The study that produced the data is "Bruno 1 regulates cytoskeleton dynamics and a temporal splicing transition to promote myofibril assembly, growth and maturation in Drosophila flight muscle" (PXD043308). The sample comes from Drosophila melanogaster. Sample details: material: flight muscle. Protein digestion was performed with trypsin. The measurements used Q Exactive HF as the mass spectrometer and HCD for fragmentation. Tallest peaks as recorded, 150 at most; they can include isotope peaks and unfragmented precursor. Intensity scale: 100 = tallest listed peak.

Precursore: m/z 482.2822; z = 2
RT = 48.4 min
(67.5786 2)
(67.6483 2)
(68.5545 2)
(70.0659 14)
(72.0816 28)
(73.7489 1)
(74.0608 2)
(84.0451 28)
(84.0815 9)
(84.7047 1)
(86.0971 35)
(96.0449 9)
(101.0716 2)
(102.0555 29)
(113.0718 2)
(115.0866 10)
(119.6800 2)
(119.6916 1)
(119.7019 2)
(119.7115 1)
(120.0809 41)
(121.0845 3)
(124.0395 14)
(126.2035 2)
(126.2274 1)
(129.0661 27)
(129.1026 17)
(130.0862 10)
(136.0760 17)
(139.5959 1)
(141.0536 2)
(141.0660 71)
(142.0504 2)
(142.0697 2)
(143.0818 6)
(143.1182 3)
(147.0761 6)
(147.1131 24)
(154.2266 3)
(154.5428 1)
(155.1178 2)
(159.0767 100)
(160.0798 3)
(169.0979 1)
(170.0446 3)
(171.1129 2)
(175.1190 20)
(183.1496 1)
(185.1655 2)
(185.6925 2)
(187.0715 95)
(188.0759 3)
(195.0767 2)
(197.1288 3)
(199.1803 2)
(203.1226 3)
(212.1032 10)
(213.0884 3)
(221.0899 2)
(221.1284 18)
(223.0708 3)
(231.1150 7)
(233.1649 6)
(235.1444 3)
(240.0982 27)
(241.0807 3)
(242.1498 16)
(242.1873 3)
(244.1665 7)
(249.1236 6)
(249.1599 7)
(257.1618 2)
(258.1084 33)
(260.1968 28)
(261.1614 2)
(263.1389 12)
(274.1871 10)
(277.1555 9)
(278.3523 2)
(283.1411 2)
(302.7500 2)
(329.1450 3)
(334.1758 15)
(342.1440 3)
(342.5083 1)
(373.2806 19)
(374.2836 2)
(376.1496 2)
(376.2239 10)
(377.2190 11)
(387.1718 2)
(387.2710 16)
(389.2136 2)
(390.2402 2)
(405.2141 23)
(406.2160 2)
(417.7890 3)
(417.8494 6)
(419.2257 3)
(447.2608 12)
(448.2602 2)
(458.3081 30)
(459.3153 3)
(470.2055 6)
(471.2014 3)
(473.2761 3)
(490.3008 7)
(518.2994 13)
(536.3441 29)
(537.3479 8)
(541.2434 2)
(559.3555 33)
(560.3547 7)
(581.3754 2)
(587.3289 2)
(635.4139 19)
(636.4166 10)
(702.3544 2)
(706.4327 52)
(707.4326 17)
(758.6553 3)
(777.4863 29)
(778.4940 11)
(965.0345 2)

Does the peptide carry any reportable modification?
No, none.

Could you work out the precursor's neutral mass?
Subtract 1.00728 from the m/z and multiply the result by 2: 962.550 Da.

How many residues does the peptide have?
A total of 9 residues.

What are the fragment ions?
| m/z | ion |
|---|---|
| 72.0816 | V immonium |
| 84.0451 | E-18 immonium |
| 84.0815 | K-17 immonium |
| 86.0971 | L/I immonium |
| 102.0555 | E immonium |
| 115.0866 | internal-AA-28 |
| 129.1026 | y1-18 |
| 130.0862 | y1-17 |
| 136.0760 | Y immonium |
| 143.0818 | internal-AA |
| 143.1182 | internal-AV-28 |
| 147.1131 | y1 |
| 159.0767 | a2 |
| 160.0798 | a2 M+1 |
| 171.1129 | internal-AV |
| 187.0715 | b2 |
| 188.0759 | b2 M+1 |
| 235.1444 | internal-VY-28 |
| 240.0982 | b3-18 |
| 242.1498 | internal-AAV |
| 242.1873 | y2-18 |
| 249.1599 | internal-YI-28 |
| 258.1084 | b3 |
| 260.1968 | y2 |
| 263.1389 | internal-VY |
| 277.1555 | internal-YI |
| 329.1450 | b4 |
| 334.1758 | internal-AVY |
| 373.2806 | y3 |
| 374.2836 | y3 M+1 |
| 376.2239 | internal-VYI |
| 390.2402 | internal-YIL |
| 405.2141 | internal-AAVY |
| 406.2160 | internal-AAVY M+1 |
| 447.2608 | internal-AVYI |
| 448.2602 | internal-AVYI M+1 |
| 473.2761 | parent-18(2+) |
| 536.3441 | y4 |
| 537.3479 | y4 M+1 |
| 635.4139 | y5 |
| 636.4166 | y5 M+1 |
| 777.4863 | y7 |
| 778.4940 | y7 M+1 |

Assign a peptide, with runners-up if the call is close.
GEAAVYILK
Confidence: very likely

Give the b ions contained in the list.
b2, b3 and b4.

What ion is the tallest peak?
The peak at m/z 159.0767 is assigned to a2, which represents the first 2 residues (GE), charge 1+, minus CO.

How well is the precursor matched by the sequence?
The expected m/z is 482.2791, making the error +6.4 ppm.